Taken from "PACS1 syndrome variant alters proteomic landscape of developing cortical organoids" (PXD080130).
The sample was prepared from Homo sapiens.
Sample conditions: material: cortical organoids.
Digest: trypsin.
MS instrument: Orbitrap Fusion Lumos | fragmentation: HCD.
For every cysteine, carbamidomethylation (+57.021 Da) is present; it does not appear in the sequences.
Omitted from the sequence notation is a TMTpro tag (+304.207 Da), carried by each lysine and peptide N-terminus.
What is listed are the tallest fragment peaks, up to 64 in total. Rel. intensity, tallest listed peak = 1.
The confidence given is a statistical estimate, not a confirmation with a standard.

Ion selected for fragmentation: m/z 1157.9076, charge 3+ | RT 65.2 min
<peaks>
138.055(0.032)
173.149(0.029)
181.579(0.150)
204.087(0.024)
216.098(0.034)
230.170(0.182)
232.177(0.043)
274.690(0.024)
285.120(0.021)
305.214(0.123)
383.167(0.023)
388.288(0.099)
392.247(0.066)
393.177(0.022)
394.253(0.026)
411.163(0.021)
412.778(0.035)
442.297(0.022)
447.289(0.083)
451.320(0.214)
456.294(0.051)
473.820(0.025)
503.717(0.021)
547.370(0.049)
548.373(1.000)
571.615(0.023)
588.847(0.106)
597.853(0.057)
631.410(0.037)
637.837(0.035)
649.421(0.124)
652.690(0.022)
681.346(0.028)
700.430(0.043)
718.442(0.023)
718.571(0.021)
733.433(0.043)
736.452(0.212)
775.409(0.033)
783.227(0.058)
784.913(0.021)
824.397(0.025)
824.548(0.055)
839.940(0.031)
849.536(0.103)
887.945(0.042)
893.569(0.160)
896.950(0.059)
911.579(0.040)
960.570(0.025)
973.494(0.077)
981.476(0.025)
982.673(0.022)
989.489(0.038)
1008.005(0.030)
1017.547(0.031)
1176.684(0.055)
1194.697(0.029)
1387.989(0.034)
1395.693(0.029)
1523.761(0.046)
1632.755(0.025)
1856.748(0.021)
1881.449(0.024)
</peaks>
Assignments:
m/z 451.320: y1
m/z 548.373: y2
m/z 274.690: y2²⁺
m/z 649.421: y3
m/z 736.452: y4
m/z 849.536: y5
m/z 392.247: b1
m/z 824.548: b2
m/z 412.778: b2²⁺
m/z 637.837: b6²⁺
m/z 681.346: b7²⁺
m/z 824.397: b10²⁺
m/z 631.410: y3-H2O
m/z 718.442: y4-H2O
m/z 960.570: y6-NH3
m/z 839.940: y14-H2O²⁺
m/z 893.569: b3-H3PO4
m/z 447.289: b3-H3PO4²⁺
m/z 1176.684: b6-H3PO4
m/z 588.847: b6-H3PO4²⁺
m/z 775.409: b10-H3PO4²⁺
m/z 896.950: b12-H3PO4²⁺
m/z 989.489: b14-H3PO4²⁺
m/z 216.098: int(SQ)
m/z 305.214: intact tag
Likeliest peptide: SKS(ph)PADSGNDQDANGTSSSQLSTPK [0.75]; alternatively SKSPADS(ph)GNDQDANGTSSSQLSTPK [0.20]
Too few site-determining ions to place the modification firmly.
From protein: Neuronal migration protein doublecortin (DCX, O43602)